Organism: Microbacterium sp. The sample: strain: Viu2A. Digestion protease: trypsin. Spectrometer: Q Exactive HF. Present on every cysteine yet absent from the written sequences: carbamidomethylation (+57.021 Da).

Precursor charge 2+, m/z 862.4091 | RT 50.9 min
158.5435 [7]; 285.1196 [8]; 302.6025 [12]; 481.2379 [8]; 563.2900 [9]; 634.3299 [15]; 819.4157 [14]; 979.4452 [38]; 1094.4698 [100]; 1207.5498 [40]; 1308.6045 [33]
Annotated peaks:
y5 563.29
y6 +A 634.33
y8 +GQ 819.42
y9 +C 979.45
y10 +D 1094.47
y11 +I 1207.55
y12 +T 1308.60
Peptide: LSGGTTIDCGQAGTVMR
How sure: 0.90
Formula: C68H118N22O26S2
Monoisotopic mass: 1722.8029 Da
Error: +0.4 ppm
Matched intensity: 88%
Bond coverage: 7 of 16
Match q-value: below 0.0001
Stretches of unproven order: L1-T5, G10-Q11, G13-R17